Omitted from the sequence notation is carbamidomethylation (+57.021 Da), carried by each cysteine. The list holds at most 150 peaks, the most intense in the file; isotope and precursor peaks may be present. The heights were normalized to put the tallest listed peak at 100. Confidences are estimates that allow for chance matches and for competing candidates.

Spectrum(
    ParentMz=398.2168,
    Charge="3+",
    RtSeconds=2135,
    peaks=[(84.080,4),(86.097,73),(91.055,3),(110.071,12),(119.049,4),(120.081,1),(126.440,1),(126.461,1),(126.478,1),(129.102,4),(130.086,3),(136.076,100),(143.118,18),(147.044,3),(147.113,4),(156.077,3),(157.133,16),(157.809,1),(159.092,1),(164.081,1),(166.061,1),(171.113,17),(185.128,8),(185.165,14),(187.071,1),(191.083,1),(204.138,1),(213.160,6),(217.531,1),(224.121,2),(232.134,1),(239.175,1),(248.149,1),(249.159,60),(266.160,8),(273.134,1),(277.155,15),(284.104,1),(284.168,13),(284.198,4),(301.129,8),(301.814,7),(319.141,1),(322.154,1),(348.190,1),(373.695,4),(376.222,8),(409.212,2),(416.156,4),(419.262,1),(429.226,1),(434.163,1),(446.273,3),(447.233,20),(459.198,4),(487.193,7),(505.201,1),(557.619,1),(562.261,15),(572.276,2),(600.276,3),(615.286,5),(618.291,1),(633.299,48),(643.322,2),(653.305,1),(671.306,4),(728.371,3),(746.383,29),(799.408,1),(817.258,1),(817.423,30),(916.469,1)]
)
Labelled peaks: 147.11 [y1] | 284.17 [y2] | 447.23 [y3] | 224.12 [y3^2] | 562.26 [y4] | 633.30 [y5] | 746.38 [y6] | 373.70 [y6^2] | 817.42 [y7] | 409.21 [y7^2] | 277.16 [b2] | 376.22 [b3] | 129.10 [y1-H2O] | 130.09 [y1-NH3] | 266.16 [y2-H2O] | 429.23 [y3-H2O] | 615.29 [y5-H2O] | 728.37 [y6-H2O] | 799.41 [y7-H2O] | 249.16 [a2] | 143.12 [internal-VA-CO] | 157.13 [internal-AI-CO] | 171.11 [internal-VA] | 185.13 [internal-AI] | 185.17 [internal-IV-CO] | 187.07 [internal-AD] | 213.16 [internal-IV] | 273.13 [internal-YH-CO] | 284.20 [internal-IVA] | 301.13 [internal-YH] | 416.16 [internal-DYH] | 487.19 [internal-ADYH] | 84.08 [K-NH3 immonium] | 86.10 [L/I immonium] | 110.07 [H immonium] | 136.08 [Y immonium]
Proposed sequence: YIVAIADYHK, 99%
Elemental formula: C57H85N13O15; Theoretical neutral mass: 1191.6288 Da; Share of listed intensity explained: 90%; Bond coverage: 8 of 9; Protein match: DUF6604 domain-containing protein (SMACR_00693, A0A8S8ZWS8); Residues: 90-99; Species: Sordaria macrospora; Measured neutral mass: 1191.629 Da; Order not shown by the fragments: Y1-I2

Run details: Species sampled: Sordaria macrospora. Sample details: strain: R19027 (wild type); genotype: wild type; genome: PRJNA391581; material: mycelium; time: 7 days; medium: BMM liquid medium; method: trypsin digestion, pH 8. Protease for the digest: trypsin.